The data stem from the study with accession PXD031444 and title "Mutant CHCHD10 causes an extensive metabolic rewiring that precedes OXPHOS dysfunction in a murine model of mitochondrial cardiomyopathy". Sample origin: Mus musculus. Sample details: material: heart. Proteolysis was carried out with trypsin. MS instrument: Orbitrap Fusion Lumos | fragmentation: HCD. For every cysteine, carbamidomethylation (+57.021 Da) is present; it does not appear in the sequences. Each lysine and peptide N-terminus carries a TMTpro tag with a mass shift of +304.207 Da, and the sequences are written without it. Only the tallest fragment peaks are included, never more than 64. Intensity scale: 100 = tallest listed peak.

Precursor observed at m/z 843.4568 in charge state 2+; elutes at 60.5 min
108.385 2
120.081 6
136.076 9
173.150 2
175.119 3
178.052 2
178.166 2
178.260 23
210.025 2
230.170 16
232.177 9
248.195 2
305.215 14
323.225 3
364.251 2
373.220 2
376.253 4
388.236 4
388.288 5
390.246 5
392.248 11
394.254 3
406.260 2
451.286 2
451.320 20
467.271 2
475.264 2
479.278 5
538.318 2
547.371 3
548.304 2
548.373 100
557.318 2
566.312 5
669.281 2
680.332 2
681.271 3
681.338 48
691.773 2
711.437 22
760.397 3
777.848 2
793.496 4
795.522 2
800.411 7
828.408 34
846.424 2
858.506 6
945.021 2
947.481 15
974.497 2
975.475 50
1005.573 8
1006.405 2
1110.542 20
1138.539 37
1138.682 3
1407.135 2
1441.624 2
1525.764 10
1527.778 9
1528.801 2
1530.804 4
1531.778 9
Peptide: SSSDFFYPK (99%)
Formula: C67[13C]14H118N12[15N]4O22; Calculated monoisotopic mass: 1684.8958 Da; Backbone bonds with an ion: 8 of 8; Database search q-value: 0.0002; Organism: Mus musculus; Precursor neutral mass: 1684.899 Da
Fragment annotation:
108.385 2 ?
120.081 6 F immonium
136.076 9 Y immonium
173.150 2 ?
175.119 3 ?
178.052 2 ?
178.166 2 ?
178.260 23 ?
210.025 2 ?
230.170 16 ?
232.177 9 ?
248.195 2 ?
305.215 14 whole tag
323.225 3 ?
364.251 2 a1
373.220 2 ?
376.253 4 ?
388.236 4 ?
388.288 5 ?
390.246 5 ?
392.248 11 b1
394.254 3 ?
406.260 2 ?
451.286 2 a2
451.320 20 y1
467.271 2 ?
475.264 2 ?
479.278 5 b2
538.318 2 a3
547.371 3 ?
548.304 2 b3-H2O
548.373 100 y2
557.318 2 ?
566.312 5 b3
669.281 2 ?
680.332 2 ?
681.271 3 ?
681.338 48 b4
691.773 2 ?
711.437 22 y3
760.397 3 ?
777.848 2 ?
793.496 4 ?
795.522 2 ?
800.411 7 a5
828.408 34 b5
846.424 2 ?
858.506 6 y4
945.021 2 ?
947.481 15 a6
974.497 2 ?
975.475 50 b6
1005.573 8 y5
1006.405 2 ?
1110.542 20 a7
1138.539 37 b7
1138.682 3 ?
1407.135 2 ?
1441.624 2 ?
1525.764 10 ?
1527.778 9 ?
1528.801 2 ?
1530.804 4 ?
1531.778 9 ?